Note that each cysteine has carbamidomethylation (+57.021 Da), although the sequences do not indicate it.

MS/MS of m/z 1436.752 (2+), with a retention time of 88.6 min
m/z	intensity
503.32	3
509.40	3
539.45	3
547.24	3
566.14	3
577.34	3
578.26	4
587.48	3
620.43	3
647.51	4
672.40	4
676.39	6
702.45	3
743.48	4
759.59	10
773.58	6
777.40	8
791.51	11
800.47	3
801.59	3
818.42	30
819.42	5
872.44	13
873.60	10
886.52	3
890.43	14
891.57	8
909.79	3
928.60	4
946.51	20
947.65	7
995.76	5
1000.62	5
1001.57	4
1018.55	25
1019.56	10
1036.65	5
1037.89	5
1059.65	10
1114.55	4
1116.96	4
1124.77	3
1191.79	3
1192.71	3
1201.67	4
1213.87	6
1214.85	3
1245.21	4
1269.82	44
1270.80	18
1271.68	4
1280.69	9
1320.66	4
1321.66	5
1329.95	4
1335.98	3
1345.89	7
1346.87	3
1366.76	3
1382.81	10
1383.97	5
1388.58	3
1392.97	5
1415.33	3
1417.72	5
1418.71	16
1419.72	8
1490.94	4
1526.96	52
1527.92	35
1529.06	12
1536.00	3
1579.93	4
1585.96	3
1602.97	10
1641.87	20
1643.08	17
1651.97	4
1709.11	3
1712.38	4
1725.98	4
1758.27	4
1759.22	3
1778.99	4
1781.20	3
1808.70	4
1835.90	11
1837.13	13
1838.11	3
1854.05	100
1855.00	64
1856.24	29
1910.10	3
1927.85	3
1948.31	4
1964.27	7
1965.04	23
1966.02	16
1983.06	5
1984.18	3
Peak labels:
1854.05 y18
1855.00 y18 13C
1526.96 y15
1269.82 y12
1527.92 y15 13C
818.42 y8
1018.55 b10
1965.04 y19-NH3
1641.87 y16
946.51 y9
1270.80 y12 13C
1966.02 y19-NH3 13C
890.43 b9
872.44 b9-H2O
1835.90 y18-H2O
1019.56 b10 13C
1602.97 b16
1059.65 y10
1382.81 y13
777.40 b8
891.57 b9 13C
947.65 y9 13C
676.39 b7
819.42 y8 13C
1383.97 y13 13C
1000.62 b10-H2O
928.60 y9-H2O
800.47 y8-H2O
503.32 y5
547.24 b6
Best match: AAAVAYETLQPDDGSLPLLKPMSEVAGK via the M+1 peak, probability 0.35; else AAAVAYETLQ[Deamidated]PDDGSLPLLKPMSEVAGK, probability 0.25

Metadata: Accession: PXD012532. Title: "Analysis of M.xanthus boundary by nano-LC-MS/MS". Species: Myxococcus xanthus DK 1622. Proteomics of Myxococcus xanthus colony boundaries formed between wild-type DK1622 and the incompatible immunity mutant ΔMXAN_0049 on agar plates. Cells from the boundary zone are compared with cells from non-boundary interaction zones (DK1622 against DK1622 and ΔMXAN_0049 against ΔMXAN_0049), with three biological replicates each. Experimental condition: strain: DK1622; material: colony cells from interaction zone; medium: CTT agar (1.5%); pairing: wild type with wild type (non-boundary); genotype: wild type. The enzyme used for digestion was trypsin. Setup: LTQ Orbitrap Velos, CID. Low-resolution MS/MS; allow 0.5 m/z on fragment masses.